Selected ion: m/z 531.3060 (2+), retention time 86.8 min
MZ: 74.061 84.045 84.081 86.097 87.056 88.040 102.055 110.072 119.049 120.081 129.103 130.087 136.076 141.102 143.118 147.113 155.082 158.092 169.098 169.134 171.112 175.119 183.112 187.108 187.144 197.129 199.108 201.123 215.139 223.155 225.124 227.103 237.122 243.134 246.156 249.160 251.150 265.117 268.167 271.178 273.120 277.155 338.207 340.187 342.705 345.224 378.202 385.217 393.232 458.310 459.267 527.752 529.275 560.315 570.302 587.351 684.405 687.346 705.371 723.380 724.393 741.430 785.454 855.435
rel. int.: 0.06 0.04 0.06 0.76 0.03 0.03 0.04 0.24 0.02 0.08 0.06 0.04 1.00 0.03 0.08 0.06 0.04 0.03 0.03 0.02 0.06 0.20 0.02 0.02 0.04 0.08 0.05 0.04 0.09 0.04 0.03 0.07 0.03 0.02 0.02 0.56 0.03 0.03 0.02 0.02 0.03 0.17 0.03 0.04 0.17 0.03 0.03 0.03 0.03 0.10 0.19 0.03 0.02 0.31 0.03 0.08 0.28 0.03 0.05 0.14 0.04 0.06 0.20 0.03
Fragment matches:
175.12,y1 +R
246.16,y2 +A
345.22,y3 +V
458.31,y4 +I
587.35,y5 +E
684.41,y6 +P
342.71,y6++
785.45,y7 +T
393.23,y7++
277.16,b2 +YI
378.20,b3 +T
158.09,y1-NH3
249.16,a2
143.12,int(VA-CO)
171.11,int(VA)
187.14,int(IT-CO)
197.13,int(IT-H2O)
199.11,int(TP)
215.14,int(IT)
225.12,int(EI-H2O)
227.10,int(PE)
243.13,int(EI)
340.19,int(PEI)
74.06,imm(T)
84.05,imm(E-H2O)
86.10,imm(L/I)
102.06,imm(E)
136.08,imm(Y)
Peptide matches:
- YITPEIVAR (prob. 0.99)
PTMs: none
Calculated mass: 1060.5917 Da
Precursor error: +5.4 ppm
Explained intensity: 68%
Cleavages seen: 7 of 8
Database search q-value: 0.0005
Source protein: ATP-dependent RNA helicase (CELE_F55F8.2, P91340)
Protein positions: 667-675
Residues whose order the peaks leave open: Y1-I2

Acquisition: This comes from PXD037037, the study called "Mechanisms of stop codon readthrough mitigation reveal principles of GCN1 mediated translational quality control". The study covers Caenorhabditis elegans and Homo sapiens. Protein digestion was performed with trypsin. The fragmentation method was HCD, and the measurements were made on Q Exactive HF.